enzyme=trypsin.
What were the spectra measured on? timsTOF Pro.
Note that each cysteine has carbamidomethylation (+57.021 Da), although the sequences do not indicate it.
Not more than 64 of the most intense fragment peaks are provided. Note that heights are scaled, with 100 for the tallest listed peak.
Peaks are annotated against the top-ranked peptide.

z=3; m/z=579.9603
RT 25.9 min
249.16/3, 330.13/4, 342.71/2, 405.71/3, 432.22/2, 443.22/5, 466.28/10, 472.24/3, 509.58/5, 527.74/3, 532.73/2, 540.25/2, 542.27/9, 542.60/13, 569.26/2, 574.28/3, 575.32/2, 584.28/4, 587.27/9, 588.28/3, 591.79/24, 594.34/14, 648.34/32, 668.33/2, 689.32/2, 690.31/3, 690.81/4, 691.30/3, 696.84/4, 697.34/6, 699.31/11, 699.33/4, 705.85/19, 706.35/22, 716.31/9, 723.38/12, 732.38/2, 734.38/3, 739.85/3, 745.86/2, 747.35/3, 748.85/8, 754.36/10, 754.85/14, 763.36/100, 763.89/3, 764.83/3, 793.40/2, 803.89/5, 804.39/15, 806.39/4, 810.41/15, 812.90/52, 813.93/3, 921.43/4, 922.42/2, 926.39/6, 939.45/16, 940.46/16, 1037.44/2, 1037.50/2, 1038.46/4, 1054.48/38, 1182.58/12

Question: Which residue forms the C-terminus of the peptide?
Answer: That is lysine (K).

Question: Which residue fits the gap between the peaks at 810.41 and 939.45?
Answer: The observed gap, 129.04, agrees with the residue mass of glutamate (E), 129.04.

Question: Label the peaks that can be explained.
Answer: 466.28 is y3 +YRK | 594.34 is y4 +Q | 723.38 is y5 +E | 810.41 is y6 +S | 405.71 is y6(2+) | 939.45 is y7 +E | 1054.48 is y8 +D | 527.74 is y8(2+) | 1182.58 is y9 +K | 591.79 is y9(2+) | 648.34 is y10(2+) +L | 705.85 is y11(2+) +D | 763.36 is y12(2+) +D | 812.90 is y13(2+) +V | 542.27 is y13(3+) | 443.22 is b4 | 706.35 is y5-17 | 922.42 is y7-17 | 696.84 is y11-18(2+) | 697.34 is y11-17(2+) | 754.36 is y12-18(2+) | 754.85 is y12-17(2+) | 803.89 is y13-18(2+) | 804.39 is y13-17(2+) | 574.28 is precursor-17(3+) | 330.13 is VDD internal | 472.24 is DDLK internal | 542.60 is y13(3+) M+1 | 940.46 is y7 M+1

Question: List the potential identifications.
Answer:
  IVDDLKDESEQYRK - very high